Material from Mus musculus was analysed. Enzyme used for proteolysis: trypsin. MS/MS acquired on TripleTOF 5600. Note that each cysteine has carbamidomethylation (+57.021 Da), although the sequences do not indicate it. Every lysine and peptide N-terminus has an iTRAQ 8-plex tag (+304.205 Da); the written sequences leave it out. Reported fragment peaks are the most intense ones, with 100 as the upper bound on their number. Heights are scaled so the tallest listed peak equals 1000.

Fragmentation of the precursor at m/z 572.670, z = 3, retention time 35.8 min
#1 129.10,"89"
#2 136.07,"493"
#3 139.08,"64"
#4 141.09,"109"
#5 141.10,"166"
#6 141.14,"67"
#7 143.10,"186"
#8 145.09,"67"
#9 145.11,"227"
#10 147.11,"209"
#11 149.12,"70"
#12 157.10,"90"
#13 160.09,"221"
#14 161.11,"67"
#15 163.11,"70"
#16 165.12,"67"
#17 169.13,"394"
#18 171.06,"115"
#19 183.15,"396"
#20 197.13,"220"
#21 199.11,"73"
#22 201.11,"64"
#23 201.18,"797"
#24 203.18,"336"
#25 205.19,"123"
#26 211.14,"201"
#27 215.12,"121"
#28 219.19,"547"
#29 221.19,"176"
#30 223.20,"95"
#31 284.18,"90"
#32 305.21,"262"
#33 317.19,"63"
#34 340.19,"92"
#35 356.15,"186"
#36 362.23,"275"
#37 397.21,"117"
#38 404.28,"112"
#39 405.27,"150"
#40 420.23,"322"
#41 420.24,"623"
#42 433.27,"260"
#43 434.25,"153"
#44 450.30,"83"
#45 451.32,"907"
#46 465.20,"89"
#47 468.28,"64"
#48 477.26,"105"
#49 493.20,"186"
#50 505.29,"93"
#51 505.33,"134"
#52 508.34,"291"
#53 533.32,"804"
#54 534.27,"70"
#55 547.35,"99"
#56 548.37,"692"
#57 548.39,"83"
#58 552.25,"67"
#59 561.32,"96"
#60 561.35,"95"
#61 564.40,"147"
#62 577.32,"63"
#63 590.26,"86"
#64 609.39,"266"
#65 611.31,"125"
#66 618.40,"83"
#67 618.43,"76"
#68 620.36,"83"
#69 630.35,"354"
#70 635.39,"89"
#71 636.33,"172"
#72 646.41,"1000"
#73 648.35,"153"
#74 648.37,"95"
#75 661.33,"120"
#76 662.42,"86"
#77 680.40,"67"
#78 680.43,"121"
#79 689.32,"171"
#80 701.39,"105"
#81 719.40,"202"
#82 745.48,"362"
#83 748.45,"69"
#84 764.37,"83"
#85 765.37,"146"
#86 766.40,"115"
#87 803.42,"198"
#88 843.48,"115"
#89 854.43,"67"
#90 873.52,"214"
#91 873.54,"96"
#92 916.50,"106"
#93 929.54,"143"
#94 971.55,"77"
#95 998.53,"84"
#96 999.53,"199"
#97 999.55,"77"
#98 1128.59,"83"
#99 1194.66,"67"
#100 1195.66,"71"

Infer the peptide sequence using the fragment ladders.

The precursor ion (m/z 572.670, charge 3+) has a neutral mass of 1714.988 Da.

y series, C-terminal end first, starting from the mass of water plus a proton (19.018):
y1 451.32: +432.30 = K(+304.21)
y2 508.34: +57.02 = G
y3 609.39: +101.05 = T
y4 680.43: +71.04 = A
y5 843.48: +163.05 = Y
y6 971.55: +128.07 = Q
From the final y ion to the full peptide (MH+): 744.45 = a stretch that the mass alone does not identify

b ions: N-terminus first, starting mass one proton (1.007):
b1 420.24: +419.23 = D with the terminal +304.21
b2 533.32: +113.08 = L/I
b3 646.41: +113.09 = L/I
b4 745.48: +99.07 = V
b5 873.54: +128.06 = Q

It matches DLLVQYATGK, which is 1715.008 Da by calculation. Telling L from I takes more than these masses.

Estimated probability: 0.99
Interpreted peaks: 646.41 -> b3, 451.32 -> y1, 533.32 -> b2, 420.24 -> b1, 136.07 -> immonium Y, 745.48 -> b4, 508.34 -> y2, 609.39 -> y3, 305.21 -> cleaved tag, 505.33 -> a2, 680.43 -> y4, 843.48 -> y5, 477.26 -> y6-18^2+, 873.54 -> b5, 662.42 -> y4-18, 971.55 -> y6